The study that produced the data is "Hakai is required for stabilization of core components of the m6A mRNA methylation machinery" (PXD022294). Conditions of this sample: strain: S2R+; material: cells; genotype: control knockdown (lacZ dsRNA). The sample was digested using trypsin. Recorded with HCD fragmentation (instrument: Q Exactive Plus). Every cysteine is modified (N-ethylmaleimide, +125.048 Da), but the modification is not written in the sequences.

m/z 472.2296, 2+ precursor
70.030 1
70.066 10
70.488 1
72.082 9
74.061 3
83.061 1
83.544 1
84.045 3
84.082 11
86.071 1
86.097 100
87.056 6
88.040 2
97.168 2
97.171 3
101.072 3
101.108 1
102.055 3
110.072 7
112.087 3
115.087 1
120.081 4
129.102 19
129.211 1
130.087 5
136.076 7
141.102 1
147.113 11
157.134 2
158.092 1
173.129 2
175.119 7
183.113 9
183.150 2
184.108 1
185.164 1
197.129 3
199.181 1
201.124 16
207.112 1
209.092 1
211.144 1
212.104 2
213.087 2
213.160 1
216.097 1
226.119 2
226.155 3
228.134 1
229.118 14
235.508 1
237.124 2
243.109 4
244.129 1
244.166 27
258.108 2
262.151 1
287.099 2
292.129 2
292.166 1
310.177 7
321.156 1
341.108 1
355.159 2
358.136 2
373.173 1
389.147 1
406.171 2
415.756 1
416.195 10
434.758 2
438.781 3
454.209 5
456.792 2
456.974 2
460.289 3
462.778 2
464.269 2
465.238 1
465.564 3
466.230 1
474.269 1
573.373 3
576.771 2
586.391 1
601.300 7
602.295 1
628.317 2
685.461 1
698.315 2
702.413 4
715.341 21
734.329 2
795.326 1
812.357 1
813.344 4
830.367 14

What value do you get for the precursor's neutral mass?
The calculation (m/z − 1.00728) × 2 returns 942.445 Da.

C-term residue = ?
Lysine (K).

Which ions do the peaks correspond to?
{"immonium K-NH3": 84.082, "immonium L/I": 86.097, "immonium N": 87.056, "immonium D": 88.040, "immonium K": 101.108, "y1-H2O": 129.102, "y1-NH3": 130.087, "immonium Y": 136.076, "y1": 147.113, "a2": 201.124, "b2": 229.118, "internal NGA": 243.109, "internal DNG": 287.099, "internal GAY": 292.129, "y2-H2O": 292.166, "y2": 310.177, "internal DNGA": 358.136, "internal NGAY": 406.171, "y5": 601.300, "y6-NH3": 698.315, "y6": 715.341, "y7-H2O": 812.357, "y7-NH3": 813.344, "y7": 830.367}

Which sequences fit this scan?
  LDNGAYYK (98%)

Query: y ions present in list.
y1, y2, y5, y6 and y7.

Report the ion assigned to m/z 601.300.
Assignment for m/z 601.300: y5, i.e. the last 5 residues (GAYYK), charge 1+.

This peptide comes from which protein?
Fragile X messenger ribonucleoprotein 1 homolog (Fmr1, Q9NFU0), residues 10 to 17.